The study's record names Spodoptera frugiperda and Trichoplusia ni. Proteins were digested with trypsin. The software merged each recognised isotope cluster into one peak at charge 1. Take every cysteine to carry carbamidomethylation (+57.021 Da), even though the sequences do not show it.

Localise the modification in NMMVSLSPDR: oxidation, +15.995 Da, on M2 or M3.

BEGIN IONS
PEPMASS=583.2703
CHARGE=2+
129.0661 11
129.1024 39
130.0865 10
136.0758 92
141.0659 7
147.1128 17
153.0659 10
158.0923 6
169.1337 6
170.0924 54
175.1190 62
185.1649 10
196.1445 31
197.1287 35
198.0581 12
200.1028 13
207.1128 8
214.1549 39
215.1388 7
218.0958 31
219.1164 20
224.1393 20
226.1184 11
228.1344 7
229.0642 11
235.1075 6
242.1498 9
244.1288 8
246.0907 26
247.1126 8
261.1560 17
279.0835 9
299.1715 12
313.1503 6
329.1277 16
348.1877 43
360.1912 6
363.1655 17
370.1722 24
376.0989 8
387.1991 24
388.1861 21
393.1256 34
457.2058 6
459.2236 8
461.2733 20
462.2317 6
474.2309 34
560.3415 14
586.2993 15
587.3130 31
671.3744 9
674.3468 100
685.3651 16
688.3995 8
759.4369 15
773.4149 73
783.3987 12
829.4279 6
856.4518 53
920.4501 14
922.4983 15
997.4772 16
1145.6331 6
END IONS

Modified at M3: NMM(+15.99)VSLSPDR. ion(s): b2 at 246.0907 and y8 at 920.4501 | fits: M3 | does not fit: M2.

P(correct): 99%
Interpreted peaks: y1 +R at 175.12; y3 +PD at 387.20; y4 +S at 474.23; y5 +L at 587.31; y6 +S at 674.35; y7 +V at 773.41; y8 +M(+15.99) at 920.45; b2 +NM at 246.09; b3 +M(+15.99) at 393.13; y1-NH3 at 158.09; y3-NH3 at 370.17; y4-NH3 at 457.21; y8-CH4SO at 856.45; b2-NH3 at 229.06; b3-CH4SO at 329.13; b3-NH3 at 376.10; a2 at 218.10